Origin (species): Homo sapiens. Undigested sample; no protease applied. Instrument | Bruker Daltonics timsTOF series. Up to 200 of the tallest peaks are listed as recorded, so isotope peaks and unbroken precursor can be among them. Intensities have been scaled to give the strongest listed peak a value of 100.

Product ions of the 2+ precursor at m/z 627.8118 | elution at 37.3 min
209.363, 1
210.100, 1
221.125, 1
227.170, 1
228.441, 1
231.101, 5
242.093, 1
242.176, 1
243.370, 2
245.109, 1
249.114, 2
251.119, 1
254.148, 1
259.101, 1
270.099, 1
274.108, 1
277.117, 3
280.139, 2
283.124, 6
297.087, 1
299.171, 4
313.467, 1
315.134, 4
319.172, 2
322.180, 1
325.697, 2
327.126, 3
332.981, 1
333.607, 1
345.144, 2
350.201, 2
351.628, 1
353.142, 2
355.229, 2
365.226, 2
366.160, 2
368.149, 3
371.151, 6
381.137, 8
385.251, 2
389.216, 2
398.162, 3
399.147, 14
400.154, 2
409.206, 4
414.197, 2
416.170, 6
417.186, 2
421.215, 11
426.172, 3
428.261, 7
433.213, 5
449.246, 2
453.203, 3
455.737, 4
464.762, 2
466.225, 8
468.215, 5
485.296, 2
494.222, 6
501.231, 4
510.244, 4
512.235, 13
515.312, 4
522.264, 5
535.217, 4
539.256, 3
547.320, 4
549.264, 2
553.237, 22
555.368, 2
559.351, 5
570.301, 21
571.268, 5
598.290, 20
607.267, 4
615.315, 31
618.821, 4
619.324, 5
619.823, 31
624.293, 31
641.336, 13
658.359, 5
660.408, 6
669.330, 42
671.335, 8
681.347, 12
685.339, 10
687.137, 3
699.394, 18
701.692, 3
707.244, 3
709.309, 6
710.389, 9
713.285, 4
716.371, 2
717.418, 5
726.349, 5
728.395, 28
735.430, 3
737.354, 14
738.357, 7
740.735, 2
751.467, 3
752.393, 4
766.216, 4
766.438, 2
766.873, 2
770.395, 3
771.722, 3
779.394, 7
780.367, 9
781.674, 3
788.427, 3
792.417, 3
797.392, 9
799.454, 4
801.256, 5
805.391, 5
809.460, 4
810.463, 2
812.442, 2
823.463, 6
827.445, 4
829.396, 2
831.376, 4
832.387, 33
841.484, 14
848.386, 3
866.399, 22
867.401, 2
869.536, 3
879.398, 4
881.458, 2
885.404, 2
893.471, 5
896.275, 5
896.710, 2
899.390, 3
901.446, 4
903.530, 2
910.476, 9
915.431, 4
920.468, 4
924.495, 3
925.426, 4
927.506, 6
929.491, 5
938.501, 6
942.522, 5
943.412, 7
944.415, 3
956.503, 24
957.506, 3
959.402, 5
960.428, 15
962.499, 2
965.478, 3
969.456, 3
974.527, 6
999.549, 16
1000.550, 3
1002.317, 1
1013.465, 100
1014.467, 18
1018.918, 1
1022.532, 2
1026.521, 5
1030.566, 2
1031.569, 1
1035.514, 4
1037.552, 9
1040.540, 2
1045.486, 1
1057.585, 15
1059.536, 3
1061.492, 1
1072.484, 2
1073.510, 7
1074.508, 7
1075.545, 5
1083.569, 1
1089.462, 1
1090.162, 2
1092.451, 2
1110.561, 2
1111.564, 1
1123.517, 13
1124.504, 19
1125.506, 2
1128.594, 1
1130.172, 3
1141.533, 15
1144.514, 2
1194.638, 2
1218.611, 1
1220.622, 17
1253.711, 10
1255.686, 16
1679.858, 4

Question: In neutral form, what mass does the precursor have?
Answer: Subtract 1.00728 from the m/z and multiply the result by 2: 1253.609 Da.

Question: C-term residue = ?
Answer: Tyrosine, Y.

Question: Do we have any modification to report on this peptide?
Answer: None to report.

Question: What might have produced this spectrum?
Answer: IQFEIAHAYY
Chance of being right: 99%
Could also be: none in contention

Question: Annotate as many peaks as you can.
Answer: int(AHA) = 280.14, int(IAH) = 322.18, y2-H2O = 327.13, y2 = 345.14, b3 = 389.22, y3-H2O = 398.16, y3 = 416.17, b8 2+ = 455.74, b4-NH3 = 501.23, y4 = 553.24, y9 2+ = 571.27, b6-NH3 = 685.34, y6 = 737.35, y6 13C = 738.36, y7-H2O = 848.39, y7 = 866.40, y7 13C = 867.40, b8 = 910.48, y8 = 1013.47, y8 13C = 1014.47, b9 = 1073.51, b9 13C = 1074.51, y9-H2O = 1123.52, y9-NH3 = 1124.50, y9-NH3 13C = 1125.51, y9 = 1141.53

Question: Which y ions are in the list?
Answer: y2, y3, y4, y6, y7, y8 and y9.